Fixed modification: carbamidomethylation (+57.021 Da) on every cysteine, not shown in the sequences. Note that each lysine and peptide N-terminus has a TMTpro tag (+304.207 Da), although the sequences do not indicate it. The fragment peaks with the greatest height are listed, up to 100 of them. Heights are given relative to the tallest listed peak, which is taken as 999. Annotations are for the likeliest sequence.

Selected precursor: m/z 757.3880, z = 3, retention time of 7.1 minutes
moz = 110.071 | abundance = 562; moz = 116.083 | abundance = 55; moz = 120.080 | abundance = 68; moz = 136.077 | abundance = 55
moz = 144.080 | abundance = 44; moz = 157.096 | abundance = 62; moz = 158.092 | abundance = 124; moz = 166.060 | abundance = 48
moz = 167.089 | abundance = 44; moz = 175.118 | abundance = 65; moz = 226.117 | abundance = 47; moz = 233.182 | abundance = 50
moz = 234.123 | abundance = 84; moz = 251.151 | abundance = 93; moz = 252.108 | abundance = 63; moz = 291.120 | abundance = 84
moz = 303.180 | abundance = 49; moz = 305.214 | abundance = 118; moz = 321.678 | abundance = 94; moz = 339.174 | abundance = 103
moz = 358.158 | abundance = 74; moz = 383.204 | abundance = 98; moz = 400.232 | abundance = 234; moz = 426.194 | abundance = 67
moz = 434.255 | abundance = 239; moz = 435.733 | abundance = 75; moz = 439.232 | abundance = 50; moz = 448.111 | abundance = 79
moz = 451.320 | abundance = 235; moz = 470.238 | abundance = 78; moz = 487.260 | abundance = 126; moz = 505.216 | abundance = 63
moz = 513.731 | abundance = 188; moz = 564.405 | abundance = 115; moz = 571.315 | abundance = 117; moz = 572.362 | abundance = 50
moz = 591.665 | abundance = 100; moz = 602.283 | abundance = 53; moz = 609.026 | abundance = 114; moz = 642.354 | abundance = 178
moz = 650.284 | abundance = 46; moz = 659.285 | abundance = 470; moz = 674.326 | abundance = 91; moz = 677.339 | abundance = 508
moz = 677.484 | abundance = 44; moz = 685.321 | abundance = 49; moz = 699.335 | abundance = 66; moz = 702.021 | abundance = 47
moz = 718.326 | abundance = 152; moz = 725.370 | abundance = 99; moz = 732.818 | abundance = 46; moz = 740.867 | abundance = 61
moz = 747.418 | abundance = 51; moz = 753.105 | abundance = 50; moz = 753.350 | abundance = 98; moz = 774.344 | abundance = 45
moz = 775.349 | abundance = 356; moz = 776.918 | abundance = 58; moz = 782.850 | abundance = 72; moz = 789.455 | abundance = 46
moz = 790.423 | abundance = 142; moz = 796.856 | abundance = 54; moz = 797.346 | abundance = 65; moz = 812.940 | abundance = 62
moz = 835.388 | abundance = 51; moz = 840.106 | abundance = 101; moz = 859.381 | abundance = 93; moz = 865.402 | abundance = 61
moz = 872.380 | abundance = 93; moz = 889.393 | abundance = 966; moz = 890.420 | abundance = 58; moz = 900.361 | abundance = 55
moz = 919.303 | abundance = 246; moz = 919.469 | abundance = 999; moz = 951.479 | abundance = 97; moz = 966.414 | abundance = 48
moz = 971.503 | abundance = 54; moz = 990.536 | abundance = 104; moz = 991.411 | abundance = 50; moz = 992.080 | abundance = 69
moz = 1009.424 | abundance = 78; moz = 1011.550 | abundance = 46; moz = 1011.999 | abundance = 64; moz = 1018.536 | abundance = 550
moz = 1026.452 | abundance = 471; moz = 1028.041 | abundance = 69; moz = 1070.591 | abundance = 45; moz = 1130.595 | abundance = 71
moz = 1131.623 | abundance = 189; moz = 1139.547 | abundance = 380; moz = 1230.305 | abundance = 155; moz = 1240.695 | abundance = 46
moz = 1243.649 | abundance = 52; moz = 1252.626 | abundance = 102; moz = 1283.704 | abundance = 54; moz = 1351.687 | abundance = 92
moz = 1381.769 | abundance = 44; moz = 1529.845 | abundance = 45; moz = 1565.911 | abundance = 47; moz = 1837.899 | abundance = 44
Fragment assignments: 175.12 [y1 +R], 303.18 [y3 +GA], 400.23 [y4 +P], 487.26 [y5 +S], 718.33 [y7 +AC], 775.35 [y8 +G], 889.39 [y9 +N], 1026.45 [y10 +H], 513.73 [y10^2], 1139.55 [y11 +L], 1252.63 [y12 +I], 1351.69 [y13 +V], 740.87 [y14^2 +E], 434.26 [b1 +E], 677.34 [b3 +QD], 790.42 [b4 +L], 919.47 [b5 +E], 1018.54 [b6 +V], 1131.62 [b7 +I], 1381.77 [b9 +LH], 776.92 [b11^2 +NG], 158.09 [y1-NH3], 383.20 [y4-NH3], 470.24 [y5-NH3], 872.38 [y9-NH3], 1009.42 [y10-NH3], 505.22 [y10-NH3^2], 990.54 [a6], 226.12 [internal PGA], 251.15 [internal LH], 252.11 [internal HN], 358.16 [internal DLE], 110.07 [Imm-H], 305.21 [cleaved tag]
Likeliest peptide: EQDLEVILHNGACSPGAR
Posterior probability: 99%
Modifications: only the fixed ones | Chemical formula: C89[13C]7H157N27[15N]2O32S | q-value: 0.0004 | Source protein: von Willebrand factor (VWF, P04275) | Taxon: Homo sapiens | Observed mass: 2269.142 Da

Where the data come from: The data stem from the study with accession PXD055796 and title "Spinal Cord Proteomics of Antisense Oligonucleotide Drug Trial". The sample was prepared from Homo sapiens. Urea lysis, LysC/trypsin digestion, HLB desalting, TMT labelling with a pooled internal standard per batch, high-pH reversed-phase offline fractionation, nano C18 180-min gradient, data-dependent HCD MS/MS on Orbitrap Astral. Conditions of this sample: run type: fraction series; material: spinal cord tissue; extract: high-pH reversed-phase peptide fraction; fraction: 60. Proteins were proteolysed with trypsin. MS/MS on Orbitrap Astral, fragmentation by HCD.